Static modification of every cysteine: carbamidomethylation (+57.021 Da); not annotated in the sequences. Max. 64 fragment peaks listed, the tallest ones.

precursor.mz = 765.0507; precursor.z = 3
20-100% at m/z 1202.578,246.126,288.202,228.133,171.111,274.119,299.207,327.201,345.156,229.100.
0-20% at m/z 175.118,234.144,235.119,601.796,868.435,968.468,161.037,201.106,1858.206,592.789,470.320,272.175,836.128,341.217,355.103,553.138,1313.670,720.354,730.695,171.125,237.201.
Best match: AVGVINSYTSVPHTFTSEDIR
Reliability: 90%
Modifications: none | Elemental formula: C101H157N27O34 | Mass error: -3.6 ppm | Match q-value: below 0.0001 | Source protein: ANTAR domain-containing protein (NITMOv2_1249, A0A0K2GAP7) | Protein positions: 310-330 | Organism: Nitrospira moscoviensis
Fragment annotation: {"y1": 175.118, "y2": 288.202, "y6": 720.354, "y8": 968.468, "y10": 1202.578, "y10 2+": 601.796, "b2": 171.111, "b3": 228.133, "b4": 327.201, "y10-H2O 2+": 592.789, "a4": 299.207, "int. PH": 235.119}

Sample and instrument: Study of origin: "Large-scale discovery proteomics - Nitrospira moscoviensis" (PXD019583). The sample was prepared from Nitrospira moscoviensis. Sample conditions: run type: fraction series; strain: M-1; genome: NZ_CP011801.1; material: cells; medium: NOB mineral salts medium with nitrite; setting: membrane bioreactor, steady state; extract: soluble protein fraction, high pH reversed-phase fractionated; fraction: high pH fraction 8. Digestion was done with trypsin. Spectra were acquired on Q Exactive.